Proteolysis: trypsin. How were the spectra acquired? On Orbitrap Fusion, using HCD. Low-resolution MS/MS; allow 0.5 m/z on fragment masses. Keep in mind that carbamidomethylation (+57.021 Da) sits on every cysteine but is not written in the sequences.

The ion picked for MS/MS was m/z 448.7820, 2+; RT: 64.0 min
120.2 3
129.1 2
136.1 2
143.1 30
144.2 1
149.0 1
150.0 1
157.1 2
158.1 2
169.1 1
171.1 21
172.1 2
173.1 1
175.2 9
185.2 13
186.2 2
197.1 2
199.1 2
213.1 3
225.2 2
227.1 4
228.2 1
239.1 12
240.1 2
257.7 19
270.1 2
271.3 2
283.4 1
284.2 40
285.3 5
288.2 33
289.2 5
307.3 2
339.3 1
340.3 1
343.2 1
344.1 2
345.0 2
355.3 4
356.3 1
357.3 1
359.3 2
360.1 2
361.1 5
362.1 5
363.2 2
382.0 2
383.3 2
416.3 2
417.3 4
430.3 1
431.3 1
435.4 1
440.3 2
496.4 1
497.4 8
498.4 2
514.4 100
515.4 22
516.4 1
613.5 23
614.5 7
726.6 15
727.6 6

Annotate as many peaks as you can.
175.2 = y1, 288.2 = y2, 417.3 = y3, 514.4 = y4, 257.7 = y4++, 613.5 = y5, 726.6 = y6, 171.1 = b2, 284.2 = b3, 383.3 = b4, 271.3 = y2-NH3, 497.4 = y4-NH3, 143.1 = a2, 498.4 = y4-NH3 13C, 515.4 = y4 13C, 614.5 = y5 13C, 727.6 = y6 13C

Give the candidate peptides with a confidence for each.
GLLVPELR
P(correct): 99%
Runners-up: none

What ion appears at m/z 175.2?
The ion at m/z 175.2 is y1, corresponding to the last residue (R), charge 1+.

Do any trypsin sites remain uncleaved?
No missed cleavages.

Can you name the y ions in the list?
y1, y2, y3, y4, y5 and y6.